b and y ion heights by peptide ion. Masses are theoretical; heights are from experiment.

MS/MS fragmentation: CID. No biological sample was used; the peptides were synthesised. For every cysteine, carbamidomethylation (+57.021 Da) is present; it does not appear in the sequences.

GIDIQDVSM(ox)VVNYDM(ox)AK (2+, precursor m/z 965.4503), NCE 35
<pre>
mz=286.140, y=0.03, assignment=b3;
mz=365.185, y=0.10, assignment=y3;
mz=399.224, y=0.06, assignment=b4;
mz=478.231, y=0.03, assignment=y8++;
mz=480.212, y=0.13, assignment=y4;
mz=527.282, y=0.05, assignment=b5;
mz=595.265, y=0.01, assignment=y10++;
mz=642.309, y=0.09, assignment=b6;
mz=643.276, y=0.17, assignment=y5;
mz=644.799, y=0.04, assignment=y11++;
mz=702.313, y=0.04, assignment=y12++;
mz=741.378, y=0.34, assignment=b7;
mz=757.319, y=1.00, assignment=y6;
mz=766.342, y=0.07, assignment=y13++;
mz=822.884, y=0.09, assignment=y14++;
mz=828.410, y=0.13, assignment=b8;
mz=856.387, y=0.49, assignment=y7;
mz=880.398, y=0.12, assignment=y15++;
mz=936.940, y=0.31, assignment=y16++;
mz=975.445, y=0.04, assignment=b9;
mz=1074.514, y=0.17, assignment=b10;
mz=1102.491, y=0.18, assignment=y9;
mz=1173.582, y=0.63, assignment=b11;
mz=1189.523, y=0.71, assignment=y10;
mz=1287.625, y=0.16, assignment=b12;
mz=1288.591, y=0.14, assignment=y11;
mz=1403.618, y=0.30, assignment=y12;
mz=1450.688, y=0.17, assignment=b13;
mz=1531.677, y=0.10, assignment=y13;
mz=1565.715, y=0.04, assignment=b14;
mz=1712.751, y=0.03, assignment=b15;
mz=1783.788, y=0.01, assignment=b16
</pre>

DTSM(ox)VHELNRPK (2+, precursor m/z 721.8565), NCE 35
<pre>
mz=217.082, y=0.02, assignment=b2;
mz=244.166, y=0.07, assignment=y2;
mz=304.114, y=0.10, assignment=b3;
mz=344.142, y=0.01, assignment=b6++;
mz=378.722, y=0.01, assignment=y6++;
mz=400.267, y=0.07, assignment=y3;
mz=408.663, y=0.01, assignment=b7++;
mz=447.251, y=0.05, assignment=y7++;
mz=451.149, y=0.06, assignment=b4;
mz=465.205, y=0.01, assignment=b8++;
mz=514.310, y=0.19, assignment=y4;
mz=522.227, y=0.06, assignment=b9++;
mz=570.303, y=0.05, assignment=y9++;
mz=600.277, y=0.36, assignment=b10++;
mz=613.819, y=0.34, assignment=y10++;
mz=627.394, y=0.33, assignment=y5;
mz=648.804, y=0.15, assignment=b11++;
mz=664.343, y=1.00, assignment=y11++;
mz=687.277, y=0.16, assignment=b6;
mz=756.436, y=0.30, assignment=y6;
mz=816.319, y=0.18, assignment=b7;
mz=893.495, y=0.58, assignment=y7;
mz=929.403, y=0.12, assignment=b8;
mz=992.564, y=0.13, assignment=y8;
mz=1043.446, y=0.12, assignment=b9;
mz=1139.599, y=0.04, assignment=y9;
mz=1199.547, y=0.18, assignment=b10;
mz=1226.631, y=0.01, assignment=y10;
mz=1296.600, y=0.01, assignment=b11
</pre>

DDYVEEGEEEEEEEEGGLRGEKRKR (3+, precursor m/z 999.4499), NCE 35
<pre>
mz=294.209, y=0.04, assignment=y4++;
mz=303.214, y=0.02, assignment=y2;
mz=358.730, y=0.01, assignment=y5++;
mz=387.241, y=0.02, assignment=y6++;
mz=394.124, y=0.11, assignment=b3;
mz=459.315, y=0.02, assignment=y3;
mz=465.291, y=0.03, assignment=y7++;
mz=493.193, y=0.05, assignment=b4;
mz=521.833, y=0.01, assignment=y8++;
mz=550.344, y=0.02, assignment=y9++;
mz=578.855, y=0.15, assignment=y10++;
mz=587.410, y=0.09, assignment=y4;
mz=622.235, y=0.04, assignment=b5;
mz=643.376, y=0.18, assignment=y11++;
mz=707.897, y=0.10, assignment=y12++;
mz=716.453, y=0.01, assignment=y5;
mz=751.278, y=0.04, assignment=b6;
mz=772.419, y=0.19, assignment=y13++;
mz=773.474, y=0.08, assignment=y6;
mz=808.300, y=0.01, assignment=b7;
mz=836.940, y=0.25, assignment=y14++;
mz=901.461, y=0.23, assignment=y15++;
mz=929.575, y=0.01, assignment=y7;
mz=937.342, y=0.04, assignment=b8;
mz=965.982, y=0.24, assignment=y16++;
mz=1030.504, y=0.29, assignment=y17++;
mz=1042.659, y=0.01, assignment=y8;
mz=1066.385, y=0.03, assignment=b9;
mz=1095.025, y=0.11, assignment=y18++;
mz=1099.681, y=0.01, assignment=y9;
mz=1112.438, y=0.01, assignment=b19++;
mz=1123.536, y=1.00, assignment=y19++;
mz=1140.949, y=0.01, assignment=b20++;
mz=1156.702, y=0.07, assignment=y10;
mz=1188.057, y=0.46, assignment=y20++;
mz=1195.427, y=0.02, assignment=b10;
mz=1205.470, y=0.03, assignment=b21++;
mz=1252.578, y=0.69, assignment=y21++;
mz=1269.517, y=0.01, assignment=b22++;
mz=1285.745, y=0.03, assignment=y11;
mz=1302.113, y=0.23, assignment=y22++;
mz=1324.470, y=0.02, assignment=b11;
mz=1347.568, y=0.04, assignment=b23++;
mz=1383.644, y=0.02, assignment=y23++;
mz=1411.615, y=0.59, assignment=b24++;
mz=1414.787, y=0.01, assignment=y12;
mz=1441.158, y=0.01, assignment=y24++;
mz=1453.513, y=0.01, assignment=b12;
mz=1543.830, y=0.01, assignment=y13;
mz=1582.555, y=0.01, assignment=b13;
mz=1672.873, y=0.01, assignment=y14;
mz=1711.598, y=0.01, assignment=b14;
mz=1840.640, y=0.01, assignment=b15;
mz=1954.683, y=0.01, assignment=b17
</pre>

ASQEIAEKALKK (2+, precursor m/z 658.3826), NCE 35
<pre>
mz=275.208, y=0.16, assignment=y2;
mz=287.135, y=0.05, assignment=b3;
mz=388.292, y=0.15, assignment=y3;
mz=416.178, y=0.33, assignment=b4;
mz=429.222, y=0.01, assignment=b8++;
mz=459.329, y=0.28, assignment=y4;
mz=464.740, y=0.03, assignment=b9++;
mz=515.319, y=0.07, assignment=y9++;
mz=521.282, y=0.02, assignment=b10++;
mz=529.262, y=0.19, assignment=b5;
mz=579.348, y=0.22, assignment=y10++;
mz=585.330, y=0.13, assignment=b11++;
mz=587.424, y=0.48, assignment=y5;
mz=600.299, y=0.17, assignment=b6;
mz=622.864, y=0.49, assignment=y11++;
mz=716.466, y=0.30, assignment=y6;
mz=729.341, y=0.21, assignment=b7;
mz=787.504, y=1.00, assignment=y7;
mz=857.436, y=0.11, assignment=b8;
mz=900.588, y=0.49, assignment=y8;
mz=928.473, y=0.29, assignment=b9;
mz=1029.630, y=0.29, assignment=y9;
mz=1041.557, y=0.90, assignment=b10;
mz=1157.689, y=0.04, assignment=y10;
mz=1169.652, y=0.47, assignment=b11
</pre>

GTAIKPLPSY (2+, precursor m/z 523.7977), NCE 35
<pre>
mz=159.076, y=0.03, assignment=b2;
mz=182.081, y=0.12, assignment=y1;
mz=230.114, y=0.05, assignment=b3;
mz=236.150, y=0.01, assignment=b5++;
mz=269.113, y=0.04, assignment=y2;
mz=341.218, y=0.01, assignment=b7++;
mz=343.198, y=0.25, assignment=b4;
mz=366.166, y=0.81, assignment=y3;
mz=389.745, y=0.09, assignment=b8++;
mz=409.245, y=0.02, assignment=y7++;
mz=433.261, y=0.10, assignment=b9++;
mz=444.763, y=0.20, assignment=y8++;
mz=471.293, y=0.06, assignment=b5;
mz=479.250, y=0.02, assignment=y4;
mz=495.287, y=0.03, assignment=y9++;
mz=568.345, y=0.01, assignment=b6;
mz=576.303, y=0.24, assignment=y5;
mz=681.429, y=1.00, assignment=b7;
mz=704.398, y=0.50, assignment=y6;
mz=778.482, y=0.03, assignment=b8;
mz=817.482, y=0.22, assignment=y7;
mz=865.514, y=0.28, assignment=b9;
mz=888.519, y=0.23, assignment=y8
</pre>

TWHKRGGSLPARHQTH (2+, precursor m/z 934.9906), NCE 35
<pre>
mz=288.134, y=0.02, assignment=b2;
mz=385.183, y=0.04, assignment=y3;
mz=425.193, y=0.11, assignment=b3;
mz=512.278, y=0.01, assignment=b9++;
mz=522.242, y=0.20, assignment=y4;
mz=552.289, y=0.07, assignment=y10++;
mz=553.288, y=0.07, assignment=b4;
mz=596.323, y=0.01, assignment=b11++;
mz=658.850, y=0.05, assignment=y12++;
mz=674.373, y=0.46, assignment=b12++;
mz=678.343, y=0.02, assignment=y5;
mz=709.389, y=0.31, assignment=b5;
mz=722.898, y=0.23, assignment=y13++;
mz=749.380, y=0.08, assignment=y6;
mz=766.411, y=0.08, assignment=b6;
mz=791.427, y=0.29, assignment=y14++;
mz=806.932, y=0.42, assignment=b14++;
mz=823.432, y=0.09, assignment=b7;
mz=846.433, y=0.42, assignment=y7;
mz=857.456, y=1.00, assignment=b15++;
mz=884.467, y=0.13, assignment=y15++;
mz=910.464, y=0.04, assignment=b8;
mz=959.517, y=0.09, assignment=y8;
mz=1023.548, y=0.44, assignment=b9;
mz=1046.549, y=0.07, assignment=y9;
mz=1103.570, y=0.13, assignment=y10;
mz=1120.601, y=0.03, assignment=b10;
mz=1160.592, y=0.58, assignment=y11;
mz=1191.638, y=0.04, assignment=b11;
mz=1316.693, y=0.02, assignment=y12;
mz=1347.739, y=0.28, assignment=b12;
mz=1581.847, y=0.01, assignment=y14
</pre>

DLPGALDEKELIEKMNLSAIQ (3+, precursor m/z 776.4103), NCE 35
<pre>
mz=229.118, y=0.01, assignment=b2;
mz=260.160, y=0.03, assignment=y2;
mz=326.171, y=0.01, assignment=b3;
mz=331.198, y=0.01, assignment=y3;
mz=383.193, y=0.01, assignment=b4;
mz=418.230, y=0.04, assignment=y4;
mz=452.750, y=0.01, assignment=y8++;
mz=454.230, y=0.01, assignment=b5;
mz=470.243, y=0.01, assignment=b9++;
mz=517.271, y=0.01, assignment=y9++;
mz=531.314, y=0.01, assignment=y5;
mz=534.764, y=0.01, assignment=b10++;
mz=567.314, y=0.01, assignment=b6;
mz=573.813, y=0.01, assignment=y10++;
mz=591.306, y=0.01, assignment=b11++;
mz=630.355, y=0.01, assignment=y11++;
mz=645.357, y=0.02, assignment=y6;
mz=647.848, y=0.03, assignment=b12++;
mz=682.341, y=0.01, assignment=b7;
mz=694.876, y=0.05, assignment=y12++;
mz=712.369, y=0.01, assignment=b13++;
mz=811.383, y=0.01, assignment=b8;
mz=823.445, y=0.01, assignment=y14++;
mz=841.937, y=0.04, assignment=b15++;
mz=880.959, y=0.01, assignment=y15++;
mz=898.959, y=0.02, assignment=b16++;
mz=904.492, y=0.01, assignment=y8;
mz=937.501, y=0.01, assignment=y16++;
mz=939.478, y=0.01, assignment=b9;
mz=955.501, y=0.24, assignment=b17++;
mz=973.019, y=0.01, assignment=y17++;
mz=999.017, y=0.09, assignment=b18++;
mz=1001.530, y=0.01, assignment=y18++;
mz=1033.535, y=0.04, assignment=y9;
mz=1034.535, y=0.43, assignment=b19++;
mz=1050.056, y=0.09, assignment=y19++;
mz=1068.521, y=0.01, assignment=b10;
mz=1091.077, y=1.00, assignment=b20++;
mz=1146.619, y=0.01, assignment=y10;
mz=1181.605, y=0.01, assignment=b11;
mz=1259.703, y=0.01, assignment=y11;
mz=1294.689, y=0.02, assignment=b12;
mz=1423.731, y=0.01, assignment=b13;
mz=1551.826, y=0.01, assignment=b14;
mz=1682.867, y=0.01, assignment=b15
</pre>

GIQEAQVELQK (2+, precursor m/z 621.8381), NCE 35
<pre>
mz=171.113, y=0.01, assignment=b2;
mz=275.171, y=0.09, assignment=y2;
mz=299.171, y=0.13, assignment=b3;
mz=308.687, y=0.01, assignment=y5++;
mz=372.716, y=0.01, assignment=y6++;
mz=388.255, y=0.38, assignment=y3;
mz=408.235, y=0.01, assignment=y7++;
mz=428.214, y=0.15, assignment=b4;
mz=472.756, y=0.01, assignment=y8++;
mz=499.251, y=0.31, assignment=b5;
mz=517.298, y=0.79, assignment=y4;
mz=536.785, y=1.00, assignment=y9++;
mz=593.327, y=0.01, assignment=y10++;
mz=616.366, y=0.16, assignment=y5;
mz=627.310, y=0.03, assignment=b6;
mz=726.378, y=0.61, assignment=b7;
mz=744.425, y=0.52, assignment=y6;
mz=815.462, y=0.43, assignment=y7;
mz=855.421, y=0.32, assignment=b8;
mz=944.505, y=0.46, assignment=y8;
mz=968.505, y=0.20, assignment=b9;
mz=1072.563, y=0.09, assignment=y9;
mz=1096.563, y=0.27, assignment=b10
</pre>